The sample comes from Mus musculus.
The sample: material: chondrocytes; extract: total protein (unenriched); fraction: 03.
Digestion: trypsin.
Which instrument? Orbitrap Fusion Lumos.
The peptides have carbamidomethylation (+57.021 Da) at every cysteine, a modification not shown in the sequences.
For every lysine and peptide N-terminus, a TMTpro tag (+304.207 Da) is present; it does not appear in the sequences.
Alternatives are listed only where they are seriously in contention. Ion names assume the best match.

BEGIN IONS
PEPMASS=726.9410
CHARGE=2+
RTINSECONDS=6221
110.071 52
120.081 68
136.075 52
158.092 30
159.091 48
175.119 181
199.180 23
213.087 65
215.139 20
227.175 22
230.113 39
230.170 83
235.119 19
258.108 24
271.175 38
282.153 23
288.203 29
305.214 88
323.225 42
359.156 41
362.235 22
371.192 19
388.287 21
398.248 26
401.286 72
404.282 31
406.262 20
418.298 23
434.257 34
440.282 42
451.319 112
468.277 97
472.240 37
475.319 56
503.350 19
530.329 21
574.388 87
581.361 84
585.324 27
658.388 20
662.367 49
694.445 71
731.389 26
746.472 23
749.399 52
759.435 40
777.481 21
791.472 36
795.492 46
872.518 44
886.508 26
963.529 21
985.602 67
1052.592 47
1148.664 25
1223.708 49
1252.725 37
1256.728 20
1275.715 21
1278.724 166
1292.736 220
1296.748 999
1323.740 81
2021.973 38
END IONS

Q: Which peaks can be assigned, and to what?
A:
136.075: imm(Y)
158.092: y1-17
175.119: y1
271.175: y2-17
288.203: y2
305.214: tag ion
359.156: int TQE
371.192: int QEL
401.286: y3
440.282: a1
468.277: b1
472.240: int LTQE
530.329: y4
581.361: b2
658.388: y5
694.445: b3
759.435: y6
777.481: b4-18
795.492: b4
872.518: y7
985.602: y8
1052.592: b6

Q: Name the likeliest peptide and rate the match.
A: YLLTQELLR, probability 0.99
Probably co-isolated: ELDSITPDITPGWK/3 at m/z 727.41, with y1 451.319, b3 662.367, b4 749.399, y4 791.472, b6 963.529